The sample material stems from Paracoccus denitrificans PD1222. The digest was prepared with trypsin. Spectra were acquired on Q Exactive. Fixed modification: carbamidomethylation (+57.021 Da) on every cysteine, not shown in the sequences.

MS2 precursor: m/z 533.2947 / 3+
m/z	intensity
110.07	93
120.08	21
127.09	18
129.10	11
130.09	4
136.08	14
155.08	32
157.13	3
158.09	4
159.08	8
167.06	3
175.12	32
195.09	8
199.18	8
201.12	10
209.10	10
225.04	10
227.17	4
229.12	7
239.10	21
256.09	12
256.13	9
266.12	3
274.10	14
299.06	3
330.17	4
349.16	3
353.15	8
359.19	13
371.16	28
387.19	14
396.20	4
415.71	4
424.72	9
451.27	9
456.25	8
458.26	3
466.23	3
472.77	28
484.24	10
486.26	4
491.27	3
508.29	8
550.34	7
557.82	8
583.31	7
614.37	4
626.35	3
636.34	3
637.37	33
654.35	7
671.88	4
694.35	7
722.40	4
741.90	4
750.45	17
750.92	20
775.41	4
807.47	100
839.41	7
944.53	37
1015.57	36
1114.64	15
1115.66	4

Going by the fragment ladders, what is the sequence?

From precursor m/z 533.2947 and charge 3+, the neutral mass comes to 1596.862 Da.

y series | from C-terminus | start H2O + H+ (19.018):
y1 175.12: +156.10 = R
y3 451.27: +276.15 = possibly L/I + Y (order not shown)
y4 550.34: +99.07 = V
y5 637.37: +87.03 = S
y6 750.45: +113.08 = L/I
y7 807.47: +57.02 = G
y8 944.53: +137.06 = H
y9 1015.57: +71.04 = A
y10 1114.64: +99.07 = V
Intact peptide (MH+) less the final y ion: 483.23 = an unresolved gap

b series, reading in from the N-terminus, initial value a proton (1.007):
b2 155.08: +154.07 = possibly G + P (order not shown)
b3 256.13: +101.05 = T
b4 371.16: +115.03 = D
b5 484.24: +113.08 = L/I
b6 583.31: +99.07 = V
b7 654.35: +71.04 = A

Sequence with mass gaps: {154.07}TDLVAHGLSV{276.15}R. Read L as L or I.

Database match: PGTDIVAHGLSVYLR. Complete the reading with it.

PG accounts for the 154.07 gap (calc. 154.074).
YL accounts for the 276.15 gap (calc. 276.147).
Its calculated mass is 1596.862 Da, and the precursor gives 1596.862.

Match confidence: near certain
Ion assignments:
  110.07 immonium H
  127.09 a(2)
  136.08 immonium Y
  155.08 b(2)
  158.09 y(1)-NH3
  159.08 internal GT
  175.12 y(1)
  195.09 internal HG
  201.12 internal LS
  209.10 internal AH
  229.12 internal DI
  256.09 internal GTD-H2O
  256.13 b(3)
  266.12 internal AHG
  274.10 internal GTD
  330.17 internal TDI
  353.15 b(4)-H2O
  371.16 b(4)
  387.19 internal GTDI
  396.20 b(8)++
  415.71 b(9)-H2O++
  424.72 b(9)++
  451.27 y(3)
  456.25 a(5)
  466.23 b(5)-H2O
  472.77 y(8)++
  484.24 b(5)
  508.29 y(9)++
  550.34 y(4)
  557.82 y(10)++
  583.31 b(6)
  614.37 y(11)++
  626.35 a(7)
  636.34 b(7)-H2O
  637.37 y(5)
  654.35 b(7)
  671.88 y(12)++
  722.40 y(13)++
  741.90 y(14)-H2O++
  750.45 y(6)
  750.92 y(14)++
  807.47 y(7)
  944.53 y(8)
  1015.57 y(9)
  1114.64 y(10)